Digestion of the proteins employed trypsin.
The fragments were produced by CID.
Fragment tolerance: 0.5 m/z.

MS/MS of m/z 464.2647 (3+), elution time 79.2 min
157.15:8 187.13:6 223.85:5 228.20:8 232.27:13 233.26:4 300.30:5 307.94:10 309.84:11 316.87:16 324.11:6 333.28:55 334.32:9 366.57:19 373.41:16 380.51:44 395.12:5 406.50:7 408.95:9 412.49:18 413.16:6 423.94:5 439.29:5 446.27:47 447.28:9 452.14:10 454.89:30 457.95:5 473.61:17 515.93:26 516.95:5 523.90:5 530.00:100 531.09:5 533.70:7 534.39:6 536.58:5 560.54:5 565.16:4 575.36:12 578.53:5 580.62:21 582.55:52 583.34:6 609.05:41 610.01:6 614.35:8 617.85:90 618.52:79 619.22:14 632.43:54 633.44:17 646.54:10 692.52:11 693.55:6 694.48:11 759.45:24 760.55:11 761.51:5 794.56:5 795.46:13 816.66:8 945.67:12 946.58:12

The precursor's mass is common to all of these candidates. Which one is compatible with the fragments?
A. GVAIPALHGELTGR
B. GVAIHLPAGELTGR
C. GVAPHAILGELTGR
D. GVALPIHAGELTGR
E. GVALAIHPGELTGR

(C)

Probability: 99%
What each peak is:
  157.15 b2+
  223.85 y4++
  228.20 b3+
  232.27 y2+
  316.87 y6++
  333.28 y3+
  373.41 y7++
  380.51 b8++
  408.95 b9++
  412.49 y12+++
  446.27 y4+
  447.28 y4+ isotope
  473.61 b10++
  530.00 b11++
  575.36 y5+
  580.62 b12++
  582.55 y11++
  609.05 b13++
  614.35 y6-H2O+
  617.85 y12++
  632.43 y6+
  633.44 y6+ isotope
  646.54 b7+
  759.45 b8+
  760.55 b8+ isotope
  816.66 b9+
  945.67 b10+